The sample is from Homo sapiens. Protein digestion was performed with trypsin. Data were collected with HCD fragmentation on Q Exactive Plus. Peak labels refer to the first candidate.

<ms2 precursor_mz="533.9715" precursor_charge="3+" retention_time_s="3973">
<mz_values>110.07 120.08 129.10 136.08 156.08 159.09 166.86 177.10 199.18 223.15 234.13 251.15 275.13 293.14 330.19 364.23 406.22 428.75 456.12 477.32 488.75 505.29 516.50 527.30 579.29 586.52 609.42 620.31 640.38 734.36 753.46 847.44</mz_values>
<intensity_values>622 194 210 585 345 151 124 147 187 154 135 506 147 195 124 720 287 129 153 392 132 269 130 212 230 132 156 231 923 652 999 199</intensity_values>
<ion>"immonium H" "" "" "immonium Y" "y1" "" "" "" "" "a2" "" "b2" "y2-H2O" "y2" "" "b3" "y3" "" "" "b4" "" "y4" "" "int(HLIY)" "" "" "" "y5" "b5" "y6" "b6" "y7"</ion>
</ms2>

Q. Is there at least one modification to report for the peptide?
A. No, nothing to report.

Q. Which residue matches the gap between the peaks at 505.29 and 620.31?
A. The two peaks differ by 115.02; this matches aspartate (D), residue mass 115.03.

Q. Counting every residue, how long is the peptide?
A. 13 residues.

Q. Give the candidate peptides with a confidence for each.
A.
1. LHLIYLINDVLHH, confident